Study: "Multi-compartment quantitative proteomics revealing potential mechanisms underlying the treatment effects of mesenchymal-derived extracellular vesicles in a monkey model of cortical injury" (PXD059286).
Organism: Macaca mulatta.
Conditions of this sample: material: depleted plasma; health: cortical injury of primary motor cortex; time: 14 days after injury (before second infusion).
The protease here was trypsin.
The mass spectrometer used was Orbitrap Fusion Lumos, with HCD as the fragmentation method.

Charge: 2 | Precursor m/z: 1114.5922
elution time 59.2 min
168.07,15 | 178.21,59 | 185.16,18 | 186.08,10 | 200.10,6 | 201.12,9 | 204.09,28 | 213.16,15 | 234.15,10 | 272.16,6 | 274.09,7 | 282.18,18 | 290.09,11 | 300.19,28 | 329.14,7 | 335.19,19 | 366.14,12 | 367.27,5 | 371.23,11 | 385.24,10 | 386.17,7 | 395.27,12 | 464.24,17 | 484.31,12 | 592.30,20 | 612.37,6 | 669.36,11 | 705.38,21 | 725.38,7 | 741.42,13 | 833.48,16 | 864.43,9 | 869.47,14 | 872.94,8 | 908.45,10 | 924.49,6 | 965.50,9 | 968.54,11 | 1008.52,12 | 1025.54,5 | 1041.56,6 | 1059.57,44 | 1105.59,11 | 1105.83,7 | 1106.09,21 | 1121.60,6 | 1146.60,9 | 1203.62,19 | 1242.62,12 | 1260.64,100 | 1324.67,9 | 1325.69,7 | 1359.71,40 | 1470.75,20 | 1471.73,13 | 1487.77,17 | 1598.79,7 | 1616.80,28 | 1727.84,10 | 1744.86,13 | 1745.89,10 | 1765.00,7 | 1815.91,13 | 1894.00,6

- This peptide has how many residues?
  A total of 21 residues.

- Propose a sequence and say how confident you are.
  1) VLSLAQEQVGGSPEKLQETSK [secure, 99%]

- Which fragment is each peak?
  y2 234.15 | y3 335.19 | y4 464.24 | y5 592.30 | y6 705.38 | y7 833.48 | y9 1059.57 | y10 1146.60 | y11 1203.62 | y12 1260.64 | y13 1359.71 | y14 1487.77 | y15 1616.80 | y16 1744.86 | y16++ 872.94 | y17 1815.91 | y17++ 908.45 | y19++ 1008.52 | b2 213.16 | b3 300.19 | b5 484.31 | b6 612.37 | b7 741.42 | b8 869.47 | b9 968.54 | b18 1894.00 | y9-H2O 1041.56 | y14-NH3 1470.75 | y15-H2O 1598.79 | y16-NH3 1727.84 | y16-NH3++ 864.43 | b3-H2O 282.18 | b4-H2O 395.27 | a2 185.16 | precursor-H2O++ 1105.59 | precursor-NH3++ 1106.09 | internal-AQ 200.10 | internal-LS 201.12 | internal-SLA 272.16 | internal-AQE 329.14 | internal-EKL 371.23 | internal-LSLA 385.24 | internal-QEQ 386.17 | internal-PEKLQE 725.38